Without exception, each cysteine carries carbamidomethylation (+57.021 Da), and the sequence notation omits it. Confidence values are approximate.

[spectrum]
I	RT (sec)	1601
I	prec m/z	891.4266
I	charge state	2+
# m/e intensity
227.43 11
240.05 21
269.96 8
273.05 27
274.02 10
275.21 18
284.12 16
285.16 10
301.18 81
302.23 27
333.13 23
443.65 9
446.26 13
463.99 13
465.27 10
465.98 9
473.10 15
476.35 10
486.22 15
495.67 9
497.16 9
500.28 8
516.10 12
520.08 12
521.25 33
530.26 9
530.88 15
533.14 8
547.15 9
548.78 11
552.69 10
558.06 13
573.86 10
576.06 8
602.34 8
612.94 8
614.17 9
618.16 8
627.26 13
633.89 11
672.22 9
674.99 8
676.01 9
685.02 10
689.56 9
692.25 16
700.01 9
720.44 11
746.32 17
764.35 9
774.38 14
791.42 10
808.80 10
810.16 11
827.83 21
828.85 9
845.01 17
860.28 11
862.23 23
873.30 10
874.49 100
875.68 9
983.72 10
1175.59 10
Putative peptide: YHTNAGSNYVGATIGEK - 0.99
Modifications: none
Formula: C77H116N22O27
Precursor mass error: +0.3 ppm
Share of listed intensity explained: 23%
Bonds covered: 7 of 16
Organism: Bacillus subtilis
Fragment annotation: a2 at 273.05, b2 at 301.18, y3 at 333.13, y4 at 446.26, b4 at 516.10, y5-NH3 at 530.26, y5 at 547.15, y6 at 618.16, b6-NH3 at 627.26, y13++ at 633.89, y8 at 774.38

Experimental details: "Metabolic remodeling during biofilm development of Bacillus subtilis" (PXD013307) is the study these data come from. Biological source: Bacillus subtilis subsp. subtilis NCIB 3610 = ATCC 6051 = DSM 10. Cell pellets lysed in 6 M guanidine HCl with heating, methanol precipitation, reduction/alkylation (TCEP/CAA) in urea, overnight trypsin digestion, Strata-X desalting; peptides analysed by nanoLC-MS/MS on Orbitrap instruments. Enzyme used for proteolysis: trypsin. Fragmentation mode: HCD. MS2 resolution: low (0.5 m/z tolerance).